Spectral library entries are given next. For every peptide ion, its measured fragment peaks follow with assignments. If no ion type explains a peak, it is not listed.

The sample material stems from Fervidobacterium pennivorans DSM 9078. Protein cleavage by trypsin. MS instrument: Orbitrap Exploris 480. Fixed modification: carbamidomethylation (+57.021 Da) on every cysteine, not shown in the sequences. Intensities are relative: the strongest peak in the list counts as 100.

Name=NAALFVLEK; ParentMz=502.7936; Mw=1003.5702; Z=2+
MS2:
> 120.08 [100] (immonium F)
> 129.10 [98] (y1-18)
> 130.09 [18] (y1-17)
> 147.11 [42] (y1)
> 158.09 [68] (a2)
> 186.09 [48] (b2)
> 215.14 [10] (internal-LE-28)
> 233.17 [12] (internal-LF-28)
> 243.14 [10] (internal-LE)
> 257.13 [22] (b3)
> 258.15 [24] (y2-18)
> 261.16 [12] (internal-LF)
> 276.16 [26] (y2)
> 332.20 [14] (internal-ALF)
> 360.23 [13] (internal-LFV)
> 389.24 [25] (y3)
> 431.27 [11] (internal-ALFV)
> 488.31 [17] (y4)
> 635.38 [24] (y5)
> 748.47 [20] (y6)
> 819.50 [26] (y7)
Match probability: 99%

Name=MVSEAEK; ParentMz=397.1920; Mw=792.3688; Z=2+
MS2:
> 129.10 [100] (y1-18)
> 130.09 [33] (y1-17)
> 147.11 [43] (y1)
> 203.12 [68] (a2)
> 231.12 [8] (b2)
> 258.15 [18] (y2-18)
> 276.16 [12] (y2)
> 288.12 [9] (internal-SEA)
> 347.19 [14] (y3)
> 563.27 [54] (y5)
> 662.34 [23] (y6)
Match probability: 99%

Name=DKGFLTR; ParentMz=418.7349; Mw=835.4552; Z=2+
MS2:
> 120.08 [31] (immonium F)
> 158.09 [3] (y1-17)
> 175.12 [14] (y1)
> 177.10 [4] (internal-GF-28)
> 205.10 [3] (internal-GF)
> 226.12 [19] (b2-18)
> 227.10 [4] (b2-17)
> 244.13 [6] (b2)
> 259.14 [6] (y2-17)
> 276.17 [5] (y2)
> 283.14 [2] (b3-18)
> 301.15 [2] (b3)
> 352.71 [6] (y6-17^2)
> 361.22 [10] (y6^2)
> 372.22 [2] (y3-17)
> 389.25 [10] (y3)
> 409.73 [4] (prec-18^2)
> 410.22 [4] (prec-17^2)
> 536.32 [15] (y4)
> 576.32 [2] (y5-17)
> 593.34 [100] (y5)
Match probability: 99%

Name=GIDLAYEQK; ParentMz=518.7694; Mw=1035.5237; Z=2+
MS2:
> 129.10 [26] (y1-18)
> 130.09 [5] (y1-17)
> 136.08 [29] (immonium Y)
> 143.12 [100] (a2)
> 147.11 [8] (y1)
> 171.11 [25] (b2)
> 201.12 [12] (internal-ID-28)
> 229.12 [8] (internal-ID)
> 235.11 [4] (internal-AY)
> 257.16 [7] (y2-18)
> 258.15 [12] (a3)
> 275.17 [11] (y2)
> 286.14 [21] (b3)
> 293.11 [4] (internal-YE)
> 300.16 [9] (internal-DLA)
> 386.20 [9] (y3-18)
> 404.21 [5] (y3)
> 567.28 [14] (y4)
> 638.31 [19] (y5)
> 751.40 [10] (y6)
> 866.42 [26] (y7)
Match probability: 99%

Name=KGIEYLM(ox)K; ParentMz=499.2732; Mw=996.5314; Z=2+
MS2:
> 129.10 [100] (y1-18)
> 130.09 [13] (y1-17)
> 136.08 [12] (immonium Y)
> 147.11 [18] (y1)
> 169.10 [5] (b2-17)
> 186.12 [5] (b2)
> 230.15 [10] (y2-64)
> 294.15 [11] (y2)
> 300.15 [4] (internal-GIE)
> 407.23 [4] (y3)
> 428.25 [4] (b4)
> 463.22 [4] (internal-GIEY)
> 467.27 [20] (prec-64^2)
> 490.76 [5] (prec-17^2)
> 506.30 [5] (y4-64)
> 563.32 [4] (a5)
> 570.29 [5] (y4)
> 591.32 [9] (b5)
> 635.34 [6] (y5-64)
> 676.40 [4] (a6)
> 699.34 [6] (y5)
> 704.40 [10] (b6)
> 748.42 [5] (y6-64)
> 787.43 [4] (b7-64)
> 805.45 [28] (y7-64)
> 812.42 [4] (y6)
> 869.44 [15] (y7)
Match probability: 99%

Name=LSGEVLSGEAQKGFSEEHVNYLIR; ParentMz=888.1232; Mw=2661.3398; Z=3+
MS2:
> 173.13 [24] (a2)
> 175.12 [24] (y1)
> 187.07 [15] (internal-GE)
> 201.12 [26] (b2)
> 214.12 [18] (internal-VN)
> 240.13 [18] (b3-18)
> 274.10 [35] (internal-SGE)
> 286.14 [17] (internal-GEV)
> 359.20 [14] (a4)
> 373.17 [28] (internal-SGEV)
> 387.19 [34] (b4)
> 458.26 [15] (a5)
> 486.26 [25] (b5)
> 678.40 [21] (y5)
> 777.47 [18] (y6)
> 787.41 [34] (y13-18^2)
> 796.42 [21] (y13^2)
> 895.96 [19] (y15^2)
> 914.52 [17] (y7)
> 989.00 [42] (y17^2)
> 1032.52 [100] (y18^2)
> 1043.56 [13] (y8)
> 1089.06 [69] (y19^2)
> 1138.59 [35] (y20^2)
> 1231.62 [14] (y22^2)
> 1259.64 [22] (y10)
> 1463.74 [45] (y12)
Match probability: 99%